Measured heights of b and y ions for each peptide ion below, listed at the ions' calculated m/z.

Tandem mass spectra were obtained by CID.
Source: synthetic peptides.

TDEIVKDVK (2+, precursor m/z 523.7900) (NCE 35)
801.399:999 = b7
246.181:509 = y2
415.753:170 = y7++
588.372:150 = y5
701.456:110 = y6
489.303:100 = y4
346.124:80 = b3
830.498:80 = y7
459.209:70 = b4
343.690:60 = b6++
217.082:50 = b2
473.266:50 = y8++
900.467:50 = b8
361.208:40 = y3
558.277:40 = b5
686.372:40 = b6
450.737:30 = b8++
245.155:20 = y4++
401.203:10 = b7++

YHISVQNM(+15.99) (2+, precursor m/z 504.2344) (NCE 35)
728.373:999 = b6
280.096:719 = y2
408.155:470 = y3
842.416:470 = b7
600.314:430 = b5
707.339:280 = y6
166.053:250 = y1
414.214:240 = b3
301.130:230 = b2
421.711:210 = b7++
594.255:120 = y5
422.703:110 = y7++
844.398:50 = y7
364.690:30 = b6++
251.126:10 = b4++

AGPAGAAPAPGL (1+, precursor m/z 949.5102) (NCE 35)
664.341:999 = b9
454.266:470 = y5
496.251:280 = b7
821.452:200 = y10
525.303:190 = y6
286.176:180 = y3
425.214:90 = b6
818.416:90 = b11
593.304:80 = b8
653.362:40 = y8
761.394:30 = b10
354.177:20 = b5
596.340:20 = y7
357.213:10 = y4

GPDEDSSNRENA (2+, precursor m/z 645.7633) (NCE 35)
601.210:999 = b6
777.349:589 = y7
892.375:569 = y8
514.178:410 = b5
1087.429:400 = b10
690.317:350 = y6
1021.418:230 = y9
603.284:220 = y5
958.386:200 = b9
270.108:170 = b3
399.151:150 = b4
544.218:140 = b10++
489.242:130 = y4
617.253:130 = y11++
688.242:110 = b7
1136.445:110 = y10
479.697:60 = b9++
802.285:50 = b8
204.098:40 = y2
333.140:40 = y3
511.213:20 = y9++
568.726:20 = y10++
345.662:10 = y6++

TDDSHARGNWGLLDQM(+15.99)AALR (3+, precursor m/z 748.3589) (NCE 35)
655.797:999 = b12++
712.339:752 = b13++
820.398:608 = y7
599.255:494 = b11++
933.482:474 = y8
769.853:433 = b14++
705.371:340 = y6
730.869:319 = y13++
844.438:227 = y15++
1034.979:206 = b19++
570.745:175 = b10++
1103.588:155 = y10
577.313:144 = y5
833.882:144 = b15++
978.437:144 = b18++
907.400:124 = b16++
942.918:113 = b17++
430.277:103 = y4
808.920:103 = y14++
912.968:103 = y16++
1046.566:93 = y9
477.705:82 = b9++
954.402:82 = b9
956.484:82 = y17++
1013.997:82 = y18++
467.245:72 = y8++
645.337:72 = y11++
1310.587:72 = b12
359.240:62 = y3
627.237:62 = b6
1197.503:62 = b11
288.203:51 = y2
556.200:51 = b5
523.787:41 = y9++
353.189:31 = y6++
783.338:31 = b7
1140.482:31 = b10
332.109:21 = b3
392.173:21 = b7++
410.703:21 = y7++
552.298:21 = y10++
702.359:21 = y12++
1423.671:21 = b13
1538.698:21 = b14
217.082:10 = b2
289.160:10 = y5++
419.141:10 = b4
840.359:10 = b8

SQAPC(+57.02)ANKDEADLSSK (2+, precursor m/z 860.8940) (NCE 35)
717.830:999 = y13++
753.349:460 = y14++
1287.527:220 = b12
1434.653:190 = y13
434.261:180 = y4
749.368:110 = y7
744.325:80 = b14++
972.420:80 = b9
1106.532:80 = y10
620.325:70 = y6
1400.611:70 = b13
1177.570:60 = y11
321.177:50 = y3
992.490:50 = y9
1101.463:50 = b10
1487.643:50 = b14
1505.690:50 = y14
549.288:40 = y5
669.304:40 = y12++
1172.500:40 = b11
287.135:30 = b3
1337.600:30 = y12
544.218:20 = b5
615.255:20 = b6
644.267:20 = b12++
700.809:20 = b13++
729.298:20 = b7
864.395:20 = y8
1574.675:20 = b15
817.378:10 = y15++

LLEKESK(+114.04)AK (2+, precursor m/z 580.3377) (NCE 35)
523.796:999 = y8++
547.320:609 = y4
676.362:549 = y5
804.457:440 = y6
467.254:410 = y7++
933.500:360 = y7
1013.563:300 = b8
227.175:190 = b2
402.732:170 = y6++
484.313:150 = b4
460.288:130 = y3
507.285:130 = b8++
613.356:120 = b5
356.218:110 = b3
942.525:110 = b7
471.766:100 = b7++
242.660:70 = b4++
700.388:70 = b6
218.150:50 = y2
350.697:40 = b6++
274.164:20 = y4++
338.685:20 = y5++
1046.584:10 = y8

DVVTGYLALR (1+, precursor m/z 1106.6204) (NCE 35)
991.594:999 = y9
635.388:60 = y5
692.409:60 = y6
819.425:50 = b8
748.388:40 = b7
892.525:40 = y8
472.324:30 = y4
793.457:20 = y7

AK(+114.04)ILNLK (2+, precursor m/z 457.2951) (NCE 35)
600.408:999 = y5
487.324:320 = y4
314.182:220 = b2
374.240:220 = y3
270.679:210 = b4++
421.777:190 = y6++
427.266:170 = b3
540.350:110 = b4
260.197:90 = y2
767.477:90 = b6
654.393:50 = b5
147.113:40 = y1
384.242:40 = b6++

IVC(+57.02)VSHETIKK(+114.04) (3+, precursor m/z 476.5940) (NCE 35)
608.311:999 = y9++
657.845:170 = y10++
213.160:60 = b2
528.296:50 = y8++
373.190:20 = b3

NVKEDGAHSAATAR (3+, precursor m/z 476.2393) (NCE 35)
421.217:999 = y9++
576.310:805 = y6
607.300:666 = y12++
543.252:555 = y11++
586.283:500 = b5
426.204:444 = b8++
489.278:361 = y5
357.188:305 = y7++
418.241:278 = y4
714.342:222 = b7
591.281:139 = b12++
471.256:111 = b4
214.119:55 = b2
322.156:55 = b6++
347.204:55 = y3
505.239:55 = b10++
540.757:55 = b11++
656.834:55 = y13++
175.119:28 = y1
246.156:28 = y2
342.214:28 = b3
713.369:28 = y7

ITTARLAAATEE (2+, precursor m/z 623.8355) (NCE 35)
869.520:999 = b9
727.446:729 = b7
798.483:649 = b8
970.568:490 = b10
520.225:450 = y5
550.309:440 = b11++
378.151:370 = y3
449.188:300 = y4
277.103:120 = y2
1099.611:120 = b11
1032.532:110 = y10
485.788:100 = b10++
656.409:100 = b6
591.262:90 = y6
543.325:80 = b5
430.727:60 = y8++
516.770:60 = y10++
567.293:50 = y11++
704.346:40 = y7
435.264:30 = b9++
860.447:30 = y8
931.484:30 = y9
215.139:20 = b2
1133.580:20 = y11
316.187:10 = b3
387.224:10 = b4
399.745:10 = b8++

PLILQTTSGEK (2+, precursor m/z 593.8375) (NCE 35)
863.447:999 = y8
976.531:979 = y9
750.363:609 = y7
211.144:380 = b2
324.228:360 = b3
622.304:360 = y6
565.371:180 = b5
437.312:160 = b4
521.257:130 = y5
1089.615:100 = y10
420.209:90 = y4
1040.562:70 = b10
333.177:50 = y3
666.419:40 = b6
276.155:30 = y2
545.311:30 = y10++
911.520:30 = b9
488.769:20 = y9++
767.466:20 = b7
854.498:20 = b8